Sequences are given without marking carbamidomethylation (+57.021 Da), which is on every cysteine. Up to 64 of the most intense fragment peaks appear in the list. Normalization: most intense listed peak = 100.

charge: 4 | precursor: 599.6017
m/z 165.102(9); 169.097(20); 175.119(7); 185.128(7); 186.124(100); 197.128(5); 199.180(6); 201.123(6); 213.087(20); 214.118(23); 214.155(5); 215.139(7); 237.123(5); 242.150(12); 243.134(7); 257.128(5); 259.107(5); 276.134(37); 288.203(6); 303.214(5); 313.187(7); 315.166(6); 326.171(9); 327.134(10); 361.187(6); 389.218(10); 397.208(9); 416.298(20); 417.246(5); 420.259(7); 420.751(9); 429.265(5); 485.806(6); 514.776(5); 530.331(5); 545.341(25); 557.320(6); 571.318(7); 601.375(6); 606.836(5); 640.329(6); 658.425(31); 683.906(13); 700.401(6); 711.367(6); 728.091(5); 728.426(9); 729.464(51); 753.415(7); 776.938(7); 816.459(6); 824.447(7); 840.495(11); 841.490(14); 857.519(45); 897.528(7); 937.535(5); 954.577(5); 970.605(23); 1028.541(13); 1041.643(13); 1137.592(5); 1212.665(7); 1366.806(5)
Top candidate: NVFQIIKDAPDIALQAIELRK (confidence 0.99)
Modifications: none | Formula: C109H183N29O31 | Calculated monoisotopic mass: 2394.3635 Da | Mass error: +5.9 ppm | Intensity explained: 75% | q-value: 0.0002 | Protein: F420-non-reducing hydrogenase subunit A (mvhA, Q50783) | Species: Methanothermobacter thermautotrophicus | Neutral mass: 2394.378 Da | Order not fixed by the main ion series: N1-V2, Q4-I5, I6-K7, D8-A9, P10-I12, R20-K21
Fragment matches:
* 303.214 = y2 +RK
* 416.298 = y3 +L
* 545.341 = y4 +E
* 658.425 = y5 +I
* 729.464 = y6 +A
* 857.519 = y7 +Q
* 429.265 = y7 2+
* 970.605 = y8 +L
* 485.806 = y8 2+
* 1041.643 = y9 +A
* 1366.806 = y12 +PDI
* 683.906 = y12 2+
* 776.938 = y14 2+ +DA
* 897.528 = y16 2+ +IK
* 728.091 = y19 3+ +FQI
* 214.118 = b2 +NV
* 361.187 = b3 +F
* 840.495 = y7-NH3
* 420.259 = y7-H2O 2+
* 420.751 = y7-NH3 2+
* 186.124 = a2
* 169.097 = internal AP
* 185.128 = internal IA
* 213.087 = internal PD
* 214.155 = internal QI-CO
* 215.139 = internal IE-CO
* 242.150 = internal QI
* 243.134 = internal IE
* 276.134 = internal FQ
* 313.187 = internal ALQ
* 315.166 = internal KDA
* 326.171 = internal PDI
* 389.218 = internal FQI
* 397.208 = internal APDI
* 728.426 = y19 3+ M+1

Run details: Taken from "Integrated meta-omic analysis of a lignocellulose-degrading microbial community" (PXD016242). Sample conditions: organism: SEM1b microbial consortium (Ruminiclostridium thermocellum, Coprothermobacter proteolyticus, Methanothermobacter thermautotrophicus and others); material: cells from culture; medium: spruce cellulose medium; time: 23 h. Digested with trypsin. Instrument: Q Exactive (fragmentation by HCD).